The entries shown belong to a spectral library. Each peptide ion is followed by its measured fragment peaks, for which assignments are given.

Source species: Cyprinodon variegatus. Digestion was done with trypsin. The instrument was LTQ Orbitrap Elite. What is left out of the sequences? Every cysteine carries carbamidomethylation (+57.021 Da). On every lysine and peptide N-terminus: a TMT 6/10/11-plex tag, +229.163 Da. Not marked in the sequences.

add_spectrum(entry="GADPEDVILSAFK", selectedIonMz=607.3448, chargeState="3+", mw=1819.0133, mz=np.array([105.222, 107.075, 109.943, 115.383, 118.919, 120.604, 133.086, 139.162, 149.679, 156.604, 162.063, 162.256, 163.295, 163.700, 164.418, 169.777, 177.417, 195.257, 206.141, 224.586, 230.170, 232.776, 241.678, 244.065, 245.466, 258.879, 266.886, 285.178, 290.746, 357.462, 376.274, 424.823, 429.088, 458.759, 473.256, 475.499, 523.344, 553.457, 553.747, 613.081, 631.450, 681.412, 684.701, 692.130, 734.564, 734.633, 814.378, 832.824, 849.406, 913.446, 968.884, 1004.797, 1110.951, 1220.189, 1221.743, 1234.692, 1250.627, 1279.357, 1294.511, 1399.155, 1516.903, 1791.749, 1825.981, 1827.178]), abundance=np.array([6, 6, 6, 8, 6, 6, 12, 7, 6, 8, 6, 7, 7, 7, 7, 6, 7, 8, 9, 7, 21, 7, 9, 7, 7, 7, 9, 8, 7, 11, 17, 8, 55, 9, 61, 8, 28, 8, 8, 9, 12, 27, 11, 9, 12, 12, 100, 10, 10, 9, 10, 10, 11, 11, 10, 11, 14, 11, 11, 12, 12, 14, 14, 23]), label=["", "", "", "", "", "", "", "", "", "", "", "", "", "", "", "", "", "", "", "", "whole tag", "", "", "", "", "", "", "", "", "", "y1", "", "", "", "b3", "", "y2", "", "", "", "", "y4", "", "", "", "", "b6", "", "", "b7", "", "", "", "", "", "", "", "", "", "", "", "", "", ""])
Match probability: 0.99